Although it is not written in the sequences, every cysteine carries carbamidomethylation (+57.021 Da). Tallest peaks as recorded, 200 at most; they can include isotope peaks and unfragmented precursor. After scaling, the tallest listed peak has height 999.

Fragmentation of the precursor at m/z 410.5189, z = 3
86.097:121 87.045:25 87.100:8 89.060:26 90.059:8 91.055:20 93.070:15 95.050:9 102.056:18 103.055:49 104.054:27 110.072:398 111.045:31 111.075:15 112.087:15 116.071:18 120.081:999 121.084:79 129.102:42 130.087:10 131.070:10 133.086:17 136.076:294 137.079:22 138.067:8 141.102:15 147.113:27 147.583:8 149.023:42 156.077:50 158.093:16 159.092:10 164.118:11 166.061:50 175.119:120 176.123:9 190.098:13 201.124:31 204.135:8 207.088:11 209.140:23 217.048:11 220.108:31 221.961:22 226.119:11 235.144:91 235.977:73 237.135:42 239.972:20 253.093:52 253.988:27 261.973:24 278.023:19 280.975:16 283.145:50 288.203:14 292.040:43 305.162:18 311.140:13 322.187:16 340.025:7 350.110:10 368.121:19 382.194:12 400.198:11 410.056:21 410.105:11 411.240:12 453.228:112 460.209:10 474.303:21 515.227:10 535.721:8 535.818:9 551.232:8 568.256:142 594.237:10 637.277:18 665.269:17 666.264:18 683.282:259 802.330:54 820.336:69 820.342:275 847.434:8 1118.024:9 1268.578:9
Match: FYVHN(deam)DMFR (0.99)
PTMs: deamidation on N5 | Error: +1.1 ppm | Bonds covered: 7 of 8 | Species: Rattus norvegicus
Ions assigned:
| m/z | ion |
|---|---|
| 104.054 | imm. M |
| 110.072 | imm. H |
| 111.075 | imm. H 13C |
| 112.087 | imm. R-NH3 |
| 120.081 | imm. F |
| 121.084 | imm. F 13C |
| 136.076 | imm. Y |
| 137.079 | imm. Y 13C |
| 158.093 | y1-NH3 |
| 175.119 | y1 |
| 176.123 | y1 13C |
| 209.140 | internal VH-CO |
| 237.135 | internal VH |
| 253.093 | internal HN(deam) |
| 283.145 | a2 |
| 305.162 | y2-NH3 |
| 311.140 | b2 |
| 322.187 | y2 |
| 368.121 | internal HN(deam)D |
| 400.198 | internal YVH |
| 453.228 | y3 |
| 460.209 | y7^2+ |
| 515.227 | internal YVHN(deam) |
| 551.232 | y4-NH3 |
| 568.256 | y4 |
| 665.269 | y5-H2O |
| 683.282 | y5 |
| 802.330 | y6-H2O |
| 820.342 | y6 |

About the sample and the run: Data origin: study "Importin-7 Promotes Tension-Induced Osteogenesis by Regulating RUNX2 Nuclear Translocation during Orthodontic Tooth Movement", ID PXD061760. The sample was sourced from Rattus norvegicus. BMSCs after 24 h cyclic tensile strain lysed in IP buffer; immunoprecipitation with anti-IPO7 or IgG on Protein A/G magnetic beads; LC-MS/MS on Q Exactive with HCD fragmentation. Conditions of this sample: material: bone marrow mesenchymal stem cells (lysate); pull-down: IgG control; extract: immunoprecipitate. The proteins underwent trypsin digestion. The instrument was Q Exactive. Peaks come from MaxQuant's processed lists, in which most multiply charged fragments are given as 1+.